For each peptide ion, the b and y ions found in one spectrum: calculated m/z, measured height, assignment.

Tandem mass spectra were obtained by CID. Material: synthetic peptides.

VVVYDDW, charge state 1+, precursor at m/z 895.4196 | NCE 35
(298.21 : 9) b3
(320.12 : 8) y2
(435.15 : 6) y3
(461.28 : 15) b4
(576.30 : 37) b5
(598.21 : 81) y4
(691.33 : 100) b6
(697.28 : 92) y5
(796.35 : 4) y6

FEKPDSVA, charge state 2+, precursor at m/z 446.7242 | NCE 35
(189.12 : 3) y2
(277.12 : 26) b2
(309.15 : 1) b5^2
(352.67 : 3) b6^2
(402.20 : 100) b7^2
(405.21 : 3) b3
(488.24 : 8) y5
(616.33 : 44) y6
(617.29 : 20) b5
(704.33 : 25) b6
(745.37 : 5) y7
(803.39 : 34) b7

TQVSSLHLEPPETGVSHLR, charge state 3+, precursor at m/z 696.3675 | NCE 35
(230.11 : 9) b2
(256.65 : 1) y4^2
(288.20 : 1) y2
(329.18 : 6) b3
(385.22 : 3) y7^2
(416.21 : 3) b4
(425.26 : 3) y3
(498.27 : 8) y9^2
(512.29 : 16) y4
(546.79 : 100) y10^2
(595.31 : 4) b11^2
(611.36 : 8) y5
(616.33 : 3) b6
(659.84 : 5) b12^2
(667.86 : 7) y12^2
(668.38 : 24) y6
(710.36 : 2) b13^2
(736.39 : 12) y13^2
(738.87 : 5) b14^2
(753.39 : 3) b7
(769.43 : 8) y7
(788.40 : 3) b15^2
(792.93 : 2) y14^2
(831.92 : 2) b16^2
(836.44 : 4) y15^2
(866.47 : 4) b8
(879.96 : 54) y16^2
(898.47 : 3) y8
(900.45 : 5) b17^2
(929.49 : 97) y17^2
(956.99 : 4) b18^2
(993.52 : 2) y18^2
(995.53 : 60) y9
(1092.58 : 16) y10
(1221.62 : 2) y11
(1318.66 : 2) b12

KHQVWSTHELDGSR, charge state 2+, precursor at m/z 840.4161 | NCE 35
(266.16 : 4) b2
(319.17 : 18) y3
(394.22 : 2) b3
(434.20 : 2) y4
(493.29 : 3) b4
(547.28 : 5) y5
(643.81 : 1) y11^2
(676.33 : 5) y6
(679.37 : 5) b5
(707.84 : 7) y12^2
(766.40 : 2) b6
(776.37 : 100) y13^2
(813.38 : 10) y7
(867.45 : 2) b7
(914.43 : 7) y8
(1001.46 : 20) y9
(1004.51 : 3) b8
(1133.55 : 5) b9
(1187.54 : 29) y10
(1246.63 : 2) b10
(1286.61 : 20) y11
(1361.66 : 18) b11
(1414.67 : 15) y12

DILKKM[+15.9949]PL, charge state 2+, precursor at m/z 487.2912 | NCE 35
(229.15 : 58) y2
(316.69 : 3) y5^2
(342.20 : 6) b3
(373.22 : 65) b6^2
(376.19 : 8) y3
(421.74 : 11) b7^2
(429.78 : 100) y7^2
(470.30 : 17) b4
(504.29 : 13) y4
(598.39 : 13) b5
(632.38 : 30) y5
(745.46 : 70) y6
(842.48 : 2) b7

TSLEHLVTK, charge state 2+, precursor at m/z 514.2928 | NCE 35
(147.11 : 2) y1
(189.09 : 9) b2
(230.66 : 6) y4^2
(248.16 : 22) y2
(284.64 : 18) b5^2
(299.19 : 5) y5^2
(302.17 : 3) b3
(347.23 : 17) y3
(363.71 : 2) y6^2
(420.25 : 100) y7^2
(431.21 : 8) b4
(441.24 : 1) b8^2
(460.31 : 22) y4
(463.77 : 58) y8^2
(568.27 : 10) b5
(597.37 : 61) y5
(681.36 : 21) b6
(726.41 : 66) y6
(780.43 : 37) b7
(839.50 : 56) y7
(881.47 : 17) b8
(926.53 : 5) y8

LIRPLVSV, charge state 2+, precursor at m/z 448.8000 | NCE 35
(205.12 : 55) y2
(227.18 : 7) b2
(304.19 : 6) y3
(335.72 : 1) y6^2
(346.74 : 5) b6^2
(383.28 : 30) b3
(390.26 : 72) b7^2
(392.26 : 35) y7^2
(417.27 : 3) y4
(514.32 : 26) y5
(593.41 : 10) b5
(670.42 : 25) y6
(692.48 : 100) b6
(779.51 : 42) b7
(783.51 : 6) y7

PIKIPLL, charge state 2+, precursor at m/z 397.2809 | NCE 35
(132.10 : 6) y1
(211.14 : 16) b2
(245.19 : 3) y2
(275.19 : 28) b5^2
(331.73 : 100) b6^2
(339.24 : 3) b3
(342.24 : 15) y3
(452.32 : 14) b4
(455.32 : 3) y4
(549.38 : 7) b5
(583.42 : 45) y5
(662.46 : 17) b6
(696.50 : 11) y6

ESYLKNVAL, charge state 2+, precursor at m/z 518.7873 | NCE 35
(203.14 : 59) y2
(217.08 : 6) b2
(302.21 : 3) y3
(380.15 : 9) b3
(410.75 : 18) y7^2
(416.25 : 15) y4
(417.72 : 15) b7^2
(453.24 : 97) b8^2
(454.27 : 38) y8^2
(493.23 : 24) b4
(544.35 : 100) y5
(621.32 : 6) b5
(657.43 : 32) y6
(820.49 : 24) y7
(834.44 : 47) b7
(905.47 : 85) b8

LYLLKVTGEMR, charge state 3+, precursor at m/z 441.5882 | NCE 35
(277.15 : 12) b2
(306.16 : 1) y2
(390.24 : 2) b3
(410.72 : 2) y7^2
(467.26 : 12) y8^2
(492.22 : 1) y4
(523.80 : 100) y9^2
(593.27 : 1) y5
(605.34 : 8) y10^2
(692.34 : 1) y6

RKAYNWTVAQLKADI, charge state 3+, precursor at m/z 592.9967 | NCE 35
(247.13 : 6) y2
(260.16 : 2) b4^2
(285.20 : 2) b2
(318.17 : 3) y3
(344.21 : 3) y6^2
(356.24 : 3) b3
(379.72 : 6) y7^2
(410.22 : 16) b6^2
(429.26 : 7) y8^2
(446.26 : 35) y4
(460.74 : 25) b7^2
(479.78 : 15) y9^2
(510.27 : 74) b8^2
(519.30 : 16) b4
(545.79 : 30) b9^2
(559.34 : 30) y5
(572.82 : 17) y10^2
(609.82 : 20) b10^2
(629.84 : 3) y11^2
(633.35 : 7) b5
(666.36 : 34) b11^2
(687.40 : 30) y6
(711.37 : 1) y12^2
(730.41 : 28) b12^2
(746.89 : 4) y13^2
(758.44 : 87) y7
(765.93 : 35) b13^2
(810.94 : 5) y14^2
(819.43 : 8) b6
(823.44 : 100) b14^2
(857.51 : 46) y8
(920.47 : 6) b7
(958.56 : 16) y9
(1019.54 : 5) b8
(1090.58 : 1) b9

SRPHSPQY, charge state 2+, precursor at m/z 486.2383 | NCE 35
(182.08 : 2) y1
(244.14 : 14) b2
(310.14 : 2) y2
(331.67 : 3) b6^2
(395.70 : 100) b7^2
(407.19 : 38) y3
(478.25 : 34) b4
(494.22 : 9) y4
(565.28 : 36) b5
(662.34 : 2) b6
(728.34 : 12) y6
(790.40 : 5) b7

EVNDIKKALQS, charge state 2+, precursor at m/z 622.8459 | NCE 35
(234.11 : 14) y2
(343.16 : 14) b3
(394.26 : 29) y7^2
(458.19 : 29) b4
(506.30 : 14) b9^2
(508.79 : 100) y9^2
(546.32 : 29) y5
(558.32 : 71) y10^2
(570.32 : 50) b10^2
(571.27 : 21) b5
(674.42 : 64) y6
(787.50 : 50) y7
(827.46 : 14) b7
(898.50 : 7) b8
(902.53 : 21) y8
(1011.58 : 36) b9
(1016.57 : 21) y9
(1115.64 : 14) y10

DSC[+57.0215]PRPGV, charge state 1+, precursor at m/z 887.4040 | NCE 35
(363.10 : 1) b3
(525.31 : 8) y5
(616.25 : 10) b5
(685.35 : 3) y6
(770.33 : 4) b7
(772.38 : 100) y7